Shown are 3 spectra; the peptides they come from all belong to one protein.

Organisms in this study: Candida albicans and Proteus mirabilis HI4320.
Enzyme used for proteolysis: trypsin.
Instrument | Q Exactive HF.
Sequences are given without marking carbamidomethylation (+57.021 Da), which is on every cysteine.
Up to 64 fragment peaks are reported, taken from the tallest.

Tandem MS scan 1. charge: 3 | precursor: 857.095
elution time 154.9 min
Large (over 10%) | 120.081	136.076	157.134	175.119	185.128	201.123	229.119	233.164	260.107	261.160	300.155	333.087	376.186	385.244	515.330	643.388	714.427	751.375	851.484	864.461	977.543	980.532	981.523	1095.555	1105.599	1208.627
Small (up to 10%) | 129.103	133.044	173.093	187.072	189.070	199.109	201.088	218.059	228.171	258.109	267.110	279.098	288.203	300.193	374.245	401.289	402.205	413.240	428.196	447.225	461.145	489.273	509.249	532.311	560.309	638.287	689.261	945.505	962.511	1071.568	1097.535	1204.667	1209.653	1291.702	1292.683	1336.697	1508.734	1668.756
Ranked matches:
1) LADIFIDLCGDQIDEHAQNLIR, 0.99
Peak assignments: 175.119 = y1, 288.203 = y2, 401.289 = y3, 515.330 = y4, 643.388 = y5, 714.427 = y6, 851.484 = y7, 980.532 = y8, 1095.555 = y9, 1336.697 = y11, 1508.734 = y13, 185.128 = b2, 300.155 = b3, 413.240 = b4, 560.309 = b5, 962.511 = y8-18, 157.134 = a2, 385.244 = a4, 532.311 = a5, 187.072 = int(AD), 201.123 = int(DI-28), 218.059 = int(CG), 229.119 = int(DI), 233.164 = int(IF-28), 261.160 = int(IF), 267.110 = int(EH), 333.087 = int(CGD), 374.245 = int(IFI), 376.186 = int(DIF), 447.225 = int(ADIF), 461.145 = int(CGDQ), 489.273 = int(DIFI), 120.081 = immonium F, 133.044 = immonium C(cam)
Further peaks fit a co-eluting peptide: MGAYSVQLLLEGYGGR, 2+, precursor 857.43. Ions: 189.070 = b2, 260.107 = b3, 509.249 = y5, 638.287 = y6, 751.375 = y7, 864.461 = y8, 977.543 = y9, 1105.599 = y10, 1204.667 = y11, 1291.702 = y12

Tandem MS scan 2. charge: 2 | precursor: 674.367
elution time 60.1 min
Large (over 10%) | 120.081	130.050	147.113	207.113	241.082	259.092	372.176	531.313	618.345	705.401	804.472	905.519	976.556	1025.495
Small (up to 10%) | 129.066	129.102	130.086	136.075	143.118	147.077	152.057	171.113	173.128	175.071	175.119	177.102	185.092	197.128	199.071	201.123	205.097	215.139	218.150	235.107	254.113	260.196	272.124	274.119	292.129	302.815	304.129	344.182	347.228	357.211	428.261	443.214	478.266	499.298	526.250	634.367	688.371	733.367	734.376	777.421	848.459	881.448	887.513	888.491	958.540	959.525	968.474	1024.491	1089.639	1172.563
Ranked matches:
1) [Acetyl]-SEIATVARPYAK, 0.99
Peak assignments: 147.113 = y1, 218.150 = y2, 478.266 = y4, 634.367 = y5, 705.401 = y6, 804.472 = y7, 905.519 = y8, 976.556 = y9, 1089.639 = y10, 130.050 = b1, 259.092 = b2, 372.176 = b3, 443.214 = b4, 129.102 = y1-18, 130.086 = y1-17, 201.123 = y2-17, 688.371 = y6-17, 887.513 = y8-18, 888.491 = y8-17, 958.540 = y9-18, 959.525 = y9-17, 241.082 = b2-18, 526.250 = b5-18, 344.182 = a3, 143.118 = int(VA-28), 171.113 = int(VA), 207.113 = int(YA-28), 235.107 = int(YA), 428.261 = int(TVAR), 136.075 = immonium Y
Further peaks fit a co-eluting peptide: SSFGSFDSPSSIK, 2+, precursor 673.32. Ions: 175.071 = b2, 260.196 = y2, 347.228 = y3, 531.313 = y5, 618.345 = y6, 733.367 = y7, 1024.491 = y10

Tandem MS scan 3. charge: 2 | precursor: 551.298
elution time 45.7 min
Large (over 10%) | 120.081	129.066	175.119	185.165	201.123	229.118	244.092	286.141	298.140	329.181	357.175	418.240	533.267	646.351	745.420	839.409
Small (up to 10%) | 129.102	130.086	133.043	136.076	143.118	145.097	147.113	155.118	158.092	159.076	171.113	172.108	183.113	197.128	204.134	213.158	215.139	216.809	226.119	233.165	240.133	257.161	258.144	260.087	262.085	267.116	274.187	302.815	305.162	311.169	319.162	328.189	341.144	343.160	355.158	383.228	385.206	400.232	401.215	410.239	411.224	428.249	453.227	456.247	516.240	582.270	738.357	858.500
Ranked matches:
1) AGDLVIDGSVR, 0.99
Peak assignments: 175.119 = y1, 274.187 = y2, 418.240 = y4, 533.267 = y5, 646.351 = y6, 745.420 = y7, 858.500 = y8, 129.066 = b2, 244.092 = b3, 357.175 = b4, 456.247 = b5, 158.092 = y1-17, 257.161 = y2-17, 400.232 = y4-18, 401.215 = y4-17, 516.240 = y5-17, 329.181 = a4, 428.249 = a5, 185.165 = int(LV-28), 201.123 = int(DL-28), 213.158 = int(LV), 229.118 = int(DL), 260.087 = int(DGS), 286.141 = int(GDL), 328.189 = int(DLV), 385.206 = int(GDLV)

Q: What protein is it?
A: ATP synthase subunit delta (atpH, B4F0E4, Proteus mirabilis).

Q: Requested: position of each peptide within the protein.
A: SEIATVARPYAK (2-13), LADIFIDLCGDQIDEHAQNLIR (57-78), AGDLVIDGSVR (155-165).

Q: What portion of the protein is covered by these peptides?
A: The peptides include 45 of the 177 residues of the protein (25%).